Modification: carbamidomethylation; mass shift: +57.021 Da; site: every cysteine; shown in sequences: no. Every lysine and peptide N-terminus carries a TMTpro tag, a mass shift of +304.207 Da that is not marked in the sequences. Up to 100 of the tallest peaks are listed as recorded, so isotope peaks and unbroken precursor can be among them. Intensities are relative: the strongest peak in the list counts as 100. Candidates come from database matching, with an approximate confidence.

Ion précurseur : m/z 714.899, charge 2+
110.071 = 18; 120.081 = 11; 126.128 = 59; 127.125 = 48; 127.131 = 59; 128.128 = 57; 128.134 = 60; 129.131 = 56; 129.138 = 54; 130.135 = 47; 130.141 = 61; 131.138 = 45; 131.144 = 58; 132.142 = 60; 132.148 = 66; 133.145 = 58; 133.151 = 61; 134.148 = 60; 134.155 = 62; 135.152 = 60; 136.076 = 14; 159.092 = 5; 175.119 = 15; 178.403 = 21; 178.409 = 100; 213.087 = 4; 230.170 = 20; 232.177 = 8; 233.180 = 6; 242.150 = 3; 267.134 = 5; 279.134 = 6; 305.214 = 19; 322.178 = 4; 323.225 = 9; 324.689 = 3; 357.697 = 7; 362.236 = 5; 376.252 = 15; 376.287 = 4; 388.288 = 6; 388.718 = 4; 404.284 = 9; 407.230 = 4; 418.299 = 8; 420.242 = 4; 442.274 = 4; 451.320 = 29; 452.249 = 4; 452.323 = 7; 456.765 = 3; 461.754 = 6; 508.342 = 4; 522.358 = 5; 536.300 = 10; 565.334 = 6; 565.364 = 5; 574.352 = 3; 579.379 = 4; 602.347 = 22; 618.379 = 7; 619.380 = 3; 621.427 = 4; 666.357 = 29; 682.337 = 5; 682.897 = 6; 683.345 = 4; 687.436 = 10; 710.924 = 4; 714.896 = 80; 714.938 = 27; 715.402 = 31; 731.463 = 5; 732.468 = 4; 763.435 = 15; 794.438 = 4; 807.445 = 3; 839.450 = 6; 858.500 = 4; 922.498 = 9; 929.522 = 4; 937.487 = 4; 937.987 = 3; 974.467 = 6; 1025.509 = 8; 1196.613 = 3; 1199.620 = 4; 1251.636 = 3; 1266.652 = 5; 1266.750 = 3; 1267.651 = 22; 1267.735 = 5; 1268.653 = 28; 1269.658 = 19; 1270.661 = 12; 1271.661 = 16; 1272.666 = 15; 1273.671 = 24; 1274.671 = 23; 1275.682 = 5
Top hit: VMLDLQSYR - 90%
Chemical formula: C57[13C]7H106N14[15N]2O18S
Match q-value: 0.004
Source protein: Midasin (MDN1, Q9NU22)
Position in protein: 1249-1257
Observed mass: 1427.783 Da
Residues whose order the peaks leave open: M2-D4, L5-Y8
Fragment annotation: 175.119: y1, 666.357: y5, 1025.509: y8, 404.284: b1, 763.435: b4, 858.500: b5-H2O, 376.287: a1, 714.896: precursor 2+, 136.076: imm. Y, 305.214: whole tag, 126.128: reporter ion, 127.125: reporter ion, 127.131: reporter ion, 128.128: reporter ion, 128.134: reporter ion, 129.131: reporter ion, 129.138: reporter ion, 130.135: reporter ion, 130.141: reporter ion, 131.138: reporter ion, 131.144: reporter ion, 132.142: reporter ion, 132.148: reporter ion, 133.145: reporter ion, 133.151: reporter ion, 134.148: reporter ion, 134.155: reporter ion, 135.152: reporter ion, 715.402: precursor 2+ iso1

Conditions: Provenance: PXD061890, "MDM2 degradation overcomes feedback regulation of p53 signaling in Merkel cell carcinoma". The material is from Homo sapiens. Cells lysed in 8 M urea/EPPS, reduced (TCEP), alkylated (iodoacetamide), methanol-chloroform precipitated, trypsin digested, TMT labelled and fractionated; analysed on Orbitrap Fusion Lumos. Proteolytic enzyme: trypsin. Data were collected with HCD fragmentation on Orbitrap Fusion Lumos.